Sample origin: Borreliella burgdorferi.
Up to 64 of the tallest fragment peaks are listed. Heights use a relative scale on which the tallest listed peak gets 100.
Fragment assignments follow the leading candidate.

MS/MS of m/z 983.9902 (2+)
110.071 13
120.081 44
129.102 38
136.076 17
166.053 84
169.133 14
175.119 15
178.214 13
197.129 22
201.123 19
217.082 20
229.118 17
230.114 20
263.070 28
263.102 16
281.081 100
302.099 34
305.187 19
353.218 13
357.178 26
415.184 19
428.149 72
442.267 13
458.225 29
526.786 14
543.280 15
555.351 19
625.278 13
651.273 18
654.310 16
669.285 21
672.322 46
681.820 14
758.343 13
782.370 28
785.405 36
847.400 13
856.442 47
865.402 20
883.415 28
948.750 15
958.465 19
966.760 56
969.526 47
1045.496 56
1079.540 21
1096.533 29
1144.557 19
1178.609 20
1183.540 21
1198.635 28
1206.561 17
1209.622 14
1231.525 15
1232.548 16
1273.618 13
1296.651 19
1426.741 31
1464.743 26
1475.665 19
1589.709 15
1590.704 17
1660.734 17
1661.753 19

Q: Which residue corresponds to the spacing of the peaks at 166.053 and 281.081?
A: The residue mass of aspartate (D) is 115.027, which matches the gap of 115.028.

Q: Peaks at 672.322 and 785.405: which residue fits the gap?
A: Taking the difference yields 113.083, in agreement with leucine or isoleucine (L/I), residue mass 113.084.

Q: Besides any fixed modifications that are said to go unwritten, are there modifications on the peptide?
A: Yes. Reportable: deamidation on N1 and oxidation on M17.

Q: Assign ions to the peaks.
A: F immonium 120.081 | y1 166.053 | ID-CO internal 201.123 | y2-CH4SO 217.082 | ID internal 229.118 | TQ internal 230.114 | y2-H2O 263.070 | FD internal 263.102 | y2 281.081 | b3 302.099 | QID internal 357.178 | b4 415.184 | y3 428.149 | KEIA internal 442.267 | TQID internal 458.225 | b10-H2O++ 526.786 | b5 543.280 | b6-H2O 654.310 | b6 672.322 | b7 785.405 | b8 856.442 | b9 969.526 | b11 1198.635 | b13 1426.741

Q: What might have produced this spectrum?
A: N[Deamidated]GEIKEIALTQIDIFDM[Oxidation]
Confidence: 0.99
Not ruled out: none